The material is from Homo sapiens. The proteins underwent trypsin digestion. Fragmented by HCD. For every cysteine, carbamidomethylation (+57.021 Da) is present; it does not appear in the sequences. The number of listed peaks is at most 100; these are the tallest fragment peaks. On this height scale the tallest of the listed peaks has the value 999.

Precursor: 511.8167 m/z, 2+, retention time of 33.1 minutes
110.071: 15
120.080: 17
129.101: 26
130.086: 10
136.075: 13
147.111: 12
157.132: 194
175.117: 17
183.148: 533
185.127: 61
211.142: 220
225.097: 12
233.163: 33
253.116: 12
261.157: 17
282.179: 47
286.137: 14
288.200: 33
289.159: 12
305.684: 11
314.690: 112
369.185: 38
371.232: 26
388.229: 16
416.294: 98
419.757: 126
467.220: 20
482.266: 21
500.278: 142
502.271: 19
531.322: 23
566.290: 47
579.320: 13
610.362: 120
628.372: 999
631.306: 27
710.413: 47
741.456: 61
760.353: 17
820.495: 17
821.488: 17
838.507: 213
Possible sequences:
1. ALPLPDRLK (99%)
Formula: C47H83N13O12
Theoretical neutral mass: 1021.6284 Da
Matched intensity: 85%
Cleavages seen: 6 of 8
Precursor neutral mass: 1021.619 Da
Fragment ions: 129.10 is y1-18, 130.09 is y1-17, 147.11 is y1, 157.13 is a2, 183.15 is int(LP-28), 185.13 is b2, 211.14 is int(LP), 282.18 is b3, 305.68 is y5-18^2+, 314.69 is y5^2+, 369.19 is int(PDR), 371.23 is y6^2+, 416.29 is y3, 419.76 is y7^2+, 482.27 is int(LPDR), 531.32 is y4, 579.32 is int(PLPDR), 610.36 is y5-18, 628.37 is y5, 741.46 is y6, 820.50 is y7-18, 821.49 is y7-17, 838.51 is y7